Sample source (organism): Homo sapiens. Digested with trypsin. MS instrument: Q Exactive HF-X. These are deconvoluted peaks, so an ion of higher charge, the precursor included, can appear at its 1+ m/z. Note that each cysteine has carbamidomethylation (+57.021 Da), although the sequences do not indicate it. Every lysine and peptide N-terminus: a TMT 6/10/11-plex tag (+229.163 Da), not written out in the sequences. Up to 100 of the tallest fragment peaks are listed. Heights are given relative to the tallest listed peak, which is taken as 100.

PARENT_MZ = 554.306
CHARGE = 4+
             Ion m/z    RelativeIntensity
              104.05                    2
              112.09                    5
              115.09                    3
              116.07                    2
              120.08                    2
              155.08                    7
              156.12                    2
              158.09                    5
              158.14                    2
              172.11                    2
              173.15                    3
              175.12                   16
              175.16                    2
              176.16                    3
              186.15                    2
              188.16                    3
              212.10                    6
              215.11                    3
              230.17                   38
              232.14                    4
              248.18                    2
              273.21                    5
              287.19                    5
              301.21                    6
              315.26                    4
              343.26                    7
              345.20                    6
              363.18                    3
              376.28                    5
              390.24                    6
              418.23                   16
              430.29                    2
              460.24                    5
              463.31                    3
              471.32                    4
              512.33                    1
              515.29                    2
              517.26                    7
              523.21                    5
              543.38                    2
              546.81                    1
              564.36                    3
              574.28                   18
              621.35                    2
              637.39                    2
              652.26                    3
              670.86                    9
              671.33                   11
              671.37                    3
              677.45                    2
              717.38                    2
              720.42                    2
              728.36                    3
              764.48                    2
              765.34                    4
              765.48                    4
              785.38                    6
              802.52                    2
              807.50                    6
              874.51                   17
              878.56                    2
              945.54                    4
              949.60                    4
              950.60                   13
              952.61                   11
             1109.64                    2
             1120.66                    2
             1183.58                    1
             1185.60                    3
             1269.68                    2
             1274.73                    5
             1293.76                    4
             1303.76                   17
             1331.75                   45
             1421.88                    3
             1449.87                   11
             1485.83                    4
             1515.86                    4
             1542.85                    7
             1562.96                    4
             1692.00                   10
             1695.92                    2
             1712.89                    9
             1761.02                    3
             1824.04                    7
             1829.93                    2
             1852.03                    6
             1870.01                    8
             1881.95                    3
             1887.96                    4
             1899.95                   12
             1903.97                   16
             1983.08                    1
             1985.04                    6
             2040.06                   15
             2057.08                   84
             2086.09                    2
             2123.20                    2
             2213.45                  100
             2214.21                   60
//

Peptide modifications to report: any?
Nope.

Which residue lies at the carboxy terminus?
R (arginine).

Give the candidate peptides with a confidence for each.
DGKDAFKIECMGR (prob. 0.99)

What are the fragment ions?
2214.21: p+
230.17: intact tag
874.51: b4+
175.12: y1+
1449.87: b7+
1692.00: b9+
670.86: y9++
1870.01: y12+
1824.04: a10+
345.20: b1+
1852.03: b10+
523.21: y4+
158.09: y1-NH3+
112.09: imm R-NH3
232.14: y2+
945.54: b5+
1562.96: b8+
765.34: y6+
215.11: y2-NH3+
1421.88: a7+
363.18: y3+
652.26: y5+
104.05: imm M
120.08: imm F
1269.68: y8+
1983.08: b11+
546.81: b6++